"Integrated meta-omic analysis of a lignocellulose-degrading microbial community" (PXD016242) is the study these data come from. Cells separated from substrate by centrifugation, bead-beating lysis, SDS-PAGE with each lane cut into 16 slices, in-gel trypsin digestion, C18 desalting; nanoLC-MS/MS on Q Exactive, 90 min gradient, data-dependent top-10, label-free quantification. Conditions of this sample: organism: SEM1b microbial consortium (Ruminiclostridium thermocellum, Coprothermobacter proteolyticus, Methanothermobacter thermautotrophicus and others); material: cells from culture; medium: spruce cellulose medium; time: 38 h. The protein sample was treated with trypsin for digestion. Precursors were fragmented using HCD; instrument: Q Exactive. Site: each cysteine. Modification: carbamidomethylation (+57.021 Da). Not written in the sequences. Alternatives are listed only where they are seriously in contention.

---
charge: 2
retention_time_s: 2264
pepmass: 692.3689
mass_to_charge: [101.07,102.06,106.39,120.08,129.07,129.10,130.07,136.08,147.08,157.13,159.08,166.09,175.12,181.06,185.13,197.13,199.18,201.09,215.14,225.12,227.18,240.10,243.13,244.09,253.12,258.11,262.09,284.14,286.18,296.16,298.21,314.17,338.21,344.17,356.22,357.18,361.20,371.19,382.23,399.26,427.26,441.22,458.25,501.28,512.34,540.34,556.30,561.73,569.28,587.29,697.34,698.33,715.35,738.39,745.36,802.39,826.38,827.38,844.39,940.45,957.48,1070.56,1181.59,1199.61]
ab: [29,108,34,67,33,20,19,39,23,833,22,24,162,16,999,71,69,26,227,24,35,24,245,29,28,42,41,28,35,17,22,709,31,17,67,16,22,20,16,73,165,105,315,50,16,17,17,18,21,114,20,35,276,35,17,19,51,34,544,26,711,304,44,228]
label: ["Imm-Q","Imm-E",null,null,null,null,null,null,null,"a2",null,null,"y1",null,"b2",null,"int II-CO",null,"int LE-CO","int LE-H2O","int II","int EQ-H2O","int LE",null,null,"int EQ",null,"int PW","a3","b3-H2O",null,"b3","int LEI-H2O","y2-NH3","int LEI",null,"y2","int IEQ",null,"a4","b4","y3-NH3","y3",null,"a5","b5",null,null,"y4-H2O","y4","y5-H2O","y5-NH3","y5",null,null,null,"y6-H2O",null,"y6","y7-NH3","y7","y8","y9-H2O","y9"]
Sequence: ALEIIEQEPWR
Estimated probability: 0.99
Calculated mass: 1382.7194 Da; Matched intensity: 90%; Bond coverage: 9 of 10; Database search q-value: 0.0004; Protein: Putative 8-amino-7-oxononanoate synthase/2-amino-3-ketobutyrate coenzyme A ligase (Cst_c23550, L7VM73); Taxon: Thermoclostridium stercorarium; Order not fixed by the main ion series: A1-L2